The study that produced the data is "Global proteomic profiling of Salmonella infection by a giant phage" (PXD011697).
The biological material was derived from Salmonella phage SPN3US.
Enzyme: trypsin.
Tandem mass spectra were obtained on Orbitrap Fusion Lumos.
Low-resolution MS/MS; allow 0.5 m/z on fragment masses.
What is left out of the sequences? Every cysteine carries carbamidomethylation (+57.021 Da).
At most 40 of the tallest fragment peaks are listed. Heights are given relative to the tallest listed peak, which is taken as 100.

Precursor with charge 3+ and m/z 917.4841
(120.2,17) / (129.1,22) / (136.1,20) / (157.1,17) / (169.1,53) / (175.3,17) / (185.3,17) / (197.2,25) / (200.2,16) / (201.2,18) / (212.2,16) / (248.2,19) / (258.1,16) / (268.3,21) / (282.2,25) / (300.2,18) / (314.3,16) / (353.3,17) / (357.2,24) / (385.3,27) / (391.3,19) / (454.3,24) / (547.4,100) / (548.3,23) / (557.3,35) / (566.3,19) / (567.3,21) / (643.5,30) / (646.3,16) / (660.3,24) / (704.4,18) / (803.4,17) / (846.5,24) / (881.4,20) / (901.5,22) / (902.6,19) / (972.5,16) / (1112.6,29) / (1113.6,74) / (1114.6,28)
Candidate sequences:
* FAGDLGQLVAAQNPALAPVAGQ[Deamidated]IPSDTK: fairly confident
Modified residues: deamidation on Q22 | Calculated monoisotopic mass: 2749.4287 Da | Precursor mass error: +0.7 ppm | Share of listed intensity explained: 47% | Residues whose order the peaks leave open: F1-D4, L5-V9, A11-N13, P14-A17, P18-A20, G21-Q22, P24-D26, T27-K28
Peak labels:
* 248.2 = y(2)
* 547.4 = y(5)
* 660.3 = y(6)
* 846.5 = y(8)
* 1113.6 = y(11)
* 557.3 = y(11)++
* 391.3 = b(4)
* 901.5 = b(9)
* 972.5 = b(10)
* 643.5 = b(13)++
* 129.1 = y(1)-H2O
* 201.2 = b(2)-H2O
* 120.2 = imm. F
* 548.3 = y(5) isotope
* 1114.6 = y(11) isotope